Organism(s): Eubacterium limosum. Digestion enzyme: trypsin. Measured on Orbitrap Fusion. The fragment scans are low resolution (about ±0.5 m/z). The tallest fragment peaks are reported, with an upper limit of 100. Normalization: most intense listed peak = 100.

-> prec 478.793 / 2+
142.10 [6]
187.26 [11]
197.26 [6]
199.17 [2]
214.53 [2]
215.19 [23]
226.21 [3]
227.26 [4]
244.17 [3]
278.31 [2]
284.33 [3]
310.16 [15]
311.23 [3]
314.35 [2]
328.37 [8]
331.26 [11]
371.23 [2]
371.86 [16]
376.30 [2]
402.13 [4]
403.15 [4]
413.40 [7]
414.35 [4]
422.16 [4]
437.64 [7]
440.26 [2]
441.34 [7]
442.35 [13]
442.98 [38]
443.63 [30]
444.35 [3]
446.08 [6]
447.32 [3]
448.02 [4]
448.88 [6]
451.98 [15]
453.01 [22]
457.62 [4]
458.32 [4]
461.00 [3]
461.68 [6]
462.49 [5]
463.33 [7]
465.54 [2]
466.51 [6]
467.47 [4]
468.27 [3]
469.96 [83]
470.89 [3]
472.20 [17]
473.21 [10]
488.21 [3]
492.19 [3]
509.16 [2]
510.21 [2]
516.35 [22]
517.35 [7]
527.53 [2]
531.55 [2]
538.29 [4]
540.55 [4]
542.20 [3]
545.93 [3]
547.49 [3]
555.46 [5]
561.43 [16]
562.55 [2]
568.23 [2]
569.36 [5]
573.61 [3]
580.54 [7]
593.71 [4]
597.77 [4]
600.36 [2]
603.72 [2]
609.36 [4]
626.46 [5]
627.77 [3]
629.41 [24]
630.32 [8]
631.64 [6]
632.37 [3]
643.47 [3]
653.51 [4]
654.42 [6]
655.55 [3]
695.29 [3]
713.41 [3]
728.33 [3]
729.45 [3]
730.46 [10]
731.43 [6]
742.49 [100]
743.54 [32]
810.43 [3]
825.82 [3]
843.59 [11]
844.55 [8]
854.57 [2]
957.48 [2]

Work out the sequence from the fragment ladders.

The precursor at m/z 478.793 with charge 2+ has a neutral mass of 955.571 Da.

y series, C-terminal residue first, counted from water plus a proton (19.018):
y2 244.17: +225.15 = a mass that would fit K/Q + P
y3 331.26: +87.09 = S
y5 516.35: +185.09 = a mass that would fit A + N, or G + K/Q
y6 629.41: +113.06 = L/I
y7 742.49: +113.08 = L/I
y8 843.59: +101.10 = T
What is left from the last y ion to MH+: 112.99 = L/I

b ladder, read from the N-terminal end, beginning with a proton (1.007):
b2 215.19: +214.18 = a mass that would fit D + V, or L/I + T
b3 328.37: +113.18 = L/I
b4 441.34: +112.97 = L/I
b5 555.46: +114.12 = N
b6 626.46: +71.00 = A
b7 713.41: +86.95 = S
b8 810.43: +97.02 = P
From the end of the b ladder to the whole peptide (MH+, less water): 128.14 = K/Q

The matched sequence, ITLINASPK, has a theoretical mass of 955.570 Da. The mass differences alone cannot distinguish L from I or K from Q.

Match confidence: confident, 99%
Annotation: 187.26: a2, 197.26: b2-H2O, 215.19: b2, 226.21: y2-H2O, 244.17: y2, 310.16: b3-H2O, 328.37: b3, 331.26: y3, 371.86: y7++, 441.34: b4, 469.96: precursor-H2O++, 516.35: y5, 517.35: y5 isotope, 555.46: b5, 626.46: b6, 629.41: y6, 630.32: y6 isotope, 713.41: b7, 742.49: y7, 743.54: y7 isotope, 810.43: b8, 843.59: y8